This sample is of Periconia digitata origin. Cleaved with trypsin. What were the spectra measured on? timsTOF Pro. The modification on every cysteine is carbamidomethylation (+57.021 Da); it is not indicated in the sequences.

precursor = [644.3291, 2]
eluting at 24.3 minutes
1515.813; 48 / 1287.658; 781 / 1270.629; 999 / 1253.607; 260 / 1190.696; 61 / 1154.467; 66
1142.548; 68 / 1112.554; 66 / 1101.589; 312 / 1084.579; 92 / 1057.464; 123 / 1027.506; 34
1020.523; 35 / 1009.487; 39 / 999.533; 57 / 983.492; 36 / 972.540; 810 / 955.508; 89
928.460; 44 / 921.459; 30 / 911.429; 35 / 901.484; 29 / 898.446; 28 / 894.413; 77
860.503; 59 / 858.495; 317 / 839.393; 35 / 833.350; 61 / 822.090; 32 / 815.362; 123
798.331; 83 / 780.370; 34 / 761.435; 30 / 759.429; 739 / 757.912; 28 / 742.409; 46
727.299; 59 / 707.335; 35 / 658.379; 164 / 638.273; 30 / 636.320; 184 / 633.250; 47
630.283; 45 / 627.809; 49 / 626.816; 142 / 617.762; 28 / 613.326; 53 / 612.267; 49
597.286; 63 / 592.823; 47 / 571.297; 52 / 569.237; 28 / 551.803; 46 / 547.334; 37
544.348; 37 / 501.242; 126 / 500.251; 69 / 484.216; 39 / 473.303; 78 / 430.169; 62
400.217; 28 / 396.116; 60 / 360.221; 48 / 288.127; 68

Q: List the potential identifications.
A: {"WENVTNAIVNK": 0.99}

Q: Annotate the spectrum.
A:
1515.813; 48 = ? / 1287.658; 781 = prec / 1270.629; 999 = ? / 1253.607; 260 = ? / 1190.696; 61 = ? / 1154.467; 66 = ?
1142.548; 68 = ? / 1112.554; 66 = ? / 1101.589; 312 = y10 / 1084.579; 92 = ? / 1057.464; 123 = ? / 1027.506; 34 = b9
1020.523; 35 = ? / 1009.487; 39 = b9-H2O / 999.533; 57 = ? / 983.492; 36 = ? / 972.540; 810 = y9 / 955.508; 89 = y9-NH3
928.460; 44 = b8 / 921.459; 30 = ? / 911.429; 35 = b8-NH3 / 901.484; 29 = ? / 898.446; 28 = ? / 894.413; 77 = ?
860.503; 59 = ? / 858.495; 317 = y8 / 839.393; 35 = ? / 833.350; 61 = ? / 822.090; 32 = ? / 815.362; 123 = b7
798.331; 83 = b7-NH3 / 780.370; 34 = ? / 761.435; 30 = ? / 759.429; 739 = y7 / 757.912; 28 = ? / 742.409; 46 = y7-NH3
727.299; 59 = b6-NH3 / 707.335; 35 = ? / 658.379; 164 = y6 / 638.273; 30 = ? / 636.320; 184 = ? / 633.250; 47 = ?
630.283; 45 = b5 / 627.809; 49 = ? / 626.816; 142 = ? / 617.762; 28 = ? / 613.326; 53 = ? / 612.267; 49 = b5-H2O
597.286; 63 = ? / 592.823; 47 = ? / 571.297; 52 = ? / 569.237; 28 = ? / 551.803; 46 = ? / 547.334; 37 = ?
544.348; 37 = y5 / 501.242; 126 = ? / 500.251; 69 = ? / 484.216; 39 = ? / 473.303; 78 = y4 / 430.169; 62 = b3
400.217; 28 = internal-TNAI / 396.116; 60 = ? / 360.221; 48 = y3 / 288.127; 68 = a2

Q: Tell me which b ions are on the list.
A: b3, b5, b7, b8 and b9.

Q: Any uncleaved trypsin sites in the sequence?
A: Zero missed sites.

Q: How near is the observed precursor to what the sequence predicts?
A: Expected m/z 644.3382; deviation -14.2 ppm.

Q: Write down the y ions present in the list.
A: y3, y4, y5, y6, y7, y8, y9 and y10.